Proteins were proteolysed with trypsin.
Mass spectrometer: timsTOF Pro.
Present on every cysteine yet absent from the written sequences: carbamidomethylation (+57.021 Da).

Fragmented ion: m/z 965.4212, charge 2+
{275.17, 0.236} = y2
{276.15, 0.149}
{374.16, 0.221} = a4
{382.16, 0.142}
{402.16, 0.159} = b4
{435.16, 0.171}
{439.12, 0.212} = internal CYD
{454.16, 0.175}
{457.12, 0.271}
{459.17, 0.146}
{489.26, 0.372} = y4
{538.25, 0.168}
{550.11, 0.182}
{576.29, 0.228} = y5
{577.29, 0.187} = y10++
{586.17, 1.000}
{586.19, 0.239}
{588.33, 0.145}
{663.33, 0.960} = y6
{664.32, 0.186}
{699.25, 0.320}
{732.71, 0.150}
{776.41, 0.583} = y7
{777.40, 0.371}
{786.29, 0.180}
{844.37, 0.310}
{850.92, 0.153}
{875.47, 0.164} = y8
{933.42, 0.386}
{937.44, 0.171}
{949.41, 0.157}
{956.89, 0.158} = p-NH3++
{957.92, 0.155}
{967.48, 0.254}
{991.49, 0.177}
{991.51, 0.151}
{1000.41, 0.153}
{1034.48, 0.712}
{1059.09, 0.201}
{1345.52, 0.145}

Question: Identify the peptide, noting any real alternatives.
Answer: DQGTSQCYDVLSSDVQK [99%]

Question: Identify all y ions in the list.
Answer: y2, y4, y5, y6, y7, y8 and y10.

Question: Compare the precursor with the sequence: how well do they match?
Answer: The calculated m/z equals 965.4284; accordingly, the error equals -7.4 ppm.